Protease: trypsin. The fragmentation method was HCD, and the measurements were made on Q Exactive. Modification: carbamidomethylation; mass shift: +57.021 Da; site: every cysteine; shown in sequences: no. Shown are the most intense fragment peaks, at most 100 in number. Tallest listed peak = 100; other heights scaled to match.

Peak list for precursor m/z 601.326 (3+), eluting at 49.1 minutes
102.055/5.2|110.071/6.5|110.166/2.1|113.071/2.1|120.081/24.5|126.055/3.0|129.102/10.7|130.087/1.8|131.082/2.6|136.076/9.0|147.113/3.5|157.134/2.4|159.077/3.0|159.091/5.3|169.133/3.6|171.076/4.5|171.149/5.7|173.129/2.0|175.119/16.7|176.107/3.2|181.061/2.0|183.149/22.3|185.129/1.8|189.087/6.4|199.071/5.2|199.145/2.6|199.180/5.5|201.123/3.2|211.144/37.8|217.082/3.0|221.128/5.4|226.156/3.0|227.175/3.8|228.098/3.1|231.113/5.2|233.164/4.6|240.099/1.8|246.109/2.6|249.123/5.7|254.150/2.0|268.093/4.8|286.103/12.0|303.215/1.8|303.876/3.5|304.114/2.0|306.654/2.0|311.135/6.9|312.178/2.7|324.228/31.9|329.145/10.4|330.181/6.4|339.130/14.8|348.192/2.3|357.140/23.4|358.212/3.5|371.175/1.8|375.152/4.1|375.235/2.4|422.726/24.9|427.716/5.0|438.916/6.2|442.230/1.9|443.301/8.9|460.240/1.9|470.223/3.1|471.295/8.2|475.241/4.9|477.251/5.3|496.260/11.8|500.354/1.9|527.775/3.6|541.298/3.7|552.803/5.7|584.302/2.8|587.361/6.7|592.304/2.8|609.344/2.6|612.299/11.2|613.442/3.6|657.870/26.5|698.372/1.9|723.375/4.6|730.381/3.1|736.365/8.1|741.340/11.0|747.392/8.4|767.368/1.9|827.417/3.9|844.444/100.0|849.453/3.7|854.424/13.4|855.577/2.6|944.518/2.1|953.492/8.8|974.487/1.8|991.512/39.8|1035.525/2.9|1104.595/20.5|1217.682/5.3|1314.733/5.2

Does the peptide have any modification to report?
None.

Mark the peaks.
y1 +R 175.119
y2 +K 303.215
y5 +GNL 587.361
y6 +C 747.392
y7 +P 844.444
y7^2 422.726
y8 +F 991.512
y8^2 496.260
y9 +L 1104.595
y9^2 552.803
y10 +L 1217.682
y10^2 609.344
y11 +P 1314.733
y11^2 657.870
b2 +ES 217.082
b3 +S 304.114
b4 +A 375.152
b7 +LPL 698.372
y7-NH3 827.417
y8-NH3 974.487
b2-H2O 199.071
b3-H2O 286.103
b4-H2O 357.140
b5-H2O 470.223
a1 102.055
a2 189.087
internal SA-CO 131.082
internal AL-CO 157.134
internal SA 159.077
internal LP-CO 183.149
internal AL 185.129
internal LL-CO 199.180
internal LP 211.144
internal LL 227.175
internal SSA-H2O 228.098
internal SSA 246.109
internal LPL 324.228
internal LFP 358.212
internal PLLF 471.295
imm(F) 120.081

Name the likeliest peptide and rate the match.
ESSALPLLFPCGNLKR (prob. 99%)

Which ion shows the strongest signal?
The peak at m/z 844.444 comes from y7, that is, the last 7 residues (PCGNLKR), charge 1+.

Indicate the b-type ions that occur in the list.
b2, b3, b4 and b7.

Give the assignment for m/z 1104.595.
The ion at m/z 1104.595 is y9, corresponding to the last 9 residues (LFPCGNLKR), charge 1+.